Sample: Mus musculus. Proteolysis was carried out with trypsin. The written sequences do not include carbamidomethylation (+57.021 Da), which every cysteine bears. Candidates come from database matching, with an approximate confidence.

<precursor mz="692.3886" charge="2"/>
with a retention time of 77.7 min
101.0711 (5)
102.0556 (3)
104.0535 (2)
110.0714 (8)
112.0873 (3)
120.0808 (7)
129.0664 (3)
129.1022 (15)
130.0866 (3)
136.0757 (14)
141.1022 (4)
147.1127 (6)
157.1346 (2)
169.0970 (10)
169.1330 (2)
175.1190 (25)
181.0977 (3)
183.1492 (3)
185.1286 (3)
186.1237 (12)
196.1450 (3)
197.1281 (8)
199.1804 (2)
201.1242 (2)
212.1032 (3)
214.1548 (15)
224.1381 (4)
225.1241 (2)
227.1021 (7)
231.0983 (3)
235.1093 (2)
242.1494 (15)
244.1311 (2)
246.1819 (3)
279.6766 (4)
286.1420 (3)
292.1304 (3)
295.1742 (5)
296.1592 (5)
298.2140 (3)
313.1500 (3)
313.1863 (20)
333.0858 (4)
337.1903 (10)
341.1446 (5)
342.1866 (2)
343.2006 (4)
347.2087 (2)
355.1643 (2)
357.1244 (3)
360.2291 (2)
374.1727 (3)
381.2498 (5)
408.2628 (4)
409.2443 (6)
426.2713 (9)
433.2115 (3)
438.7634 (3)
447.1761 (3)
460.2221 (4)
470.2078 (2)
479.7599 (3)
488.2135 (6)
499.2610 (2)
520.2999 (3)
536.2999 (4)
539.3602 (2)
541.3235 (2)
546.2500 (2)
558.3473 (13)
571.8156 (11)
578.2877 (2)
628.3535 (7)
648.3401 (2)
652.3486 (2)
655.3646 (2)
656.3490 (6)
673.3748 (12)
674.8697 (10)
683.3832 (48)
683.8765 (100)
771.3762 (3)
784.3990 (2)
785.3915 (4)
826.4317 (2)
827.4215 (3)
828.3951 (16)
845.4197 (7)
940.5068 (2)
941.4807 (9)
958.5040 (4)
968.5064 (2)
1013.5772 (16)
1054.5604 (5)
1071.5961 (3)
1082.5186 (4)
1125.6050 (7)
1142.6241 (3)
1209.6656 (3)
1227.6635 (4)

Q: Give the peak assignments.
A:
| m/z | ion |
|---|---|
| 101.0711 | a1 |
| 112.0873 | immonium R-NH3 |
| 157.1346 | int LA-CO |
| 175.1190 | y1 |
| 185.1286 | int LA |
| 214.1548 | a2 |
| 224.1381 | b2-H2O |
| 225.1241 | b2-NH3 |
| 242.1494 | b2 |
| 286.1420 | int IGD |
| 295.1742 | b3-H2O |
| 296.1592 | b3-NH3 |
| 298.2140 | int LAL |
| 313.1863 | b3 |
| 408.2628 | b4-H2O |
| 409.2443 | b4-NH3 |
| 426.2713 | b4 |
| 479.7599 | y8^2+ |
| 499.2610 | int DINR |
| 536.2999 | y9^2+ |
| 539.3602 | b5 |
| 541.3235 | y4-NH3 |
| 558.3473 | y4 |
| 571.8156 | y10^2+ |
| 628.3535 | y11^2+ |
| 655.3646 | y5-H2O |
| 656.3490 | y5-NH3 |
| 673.3748 | y5 |
| 683.3832 | precursor-H2O^2+ |
| 683.8765 | precursor-NH3^2+ |
| 771.3762 | y6-NH3 |
| 826.4317 | b8 |
| 827.4215 | y7-H2O |
| 828.3951 | y7-NH3 |
| 845.4197 | y7 |
| 940.5068 | y8-H2O |
| 941.4807 | y8-NH3 |
| 958.5040 | y8 |
| 1054.5604 | y9-NH3 |
| 1071.5961 | y9 |
| 1125.6050 | y10-NH3 |
| 1142.6241 | y10 |
| 1209.6656 | b11 |

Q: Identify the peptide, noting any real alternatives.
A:
1. QLALIGDDINRR | confident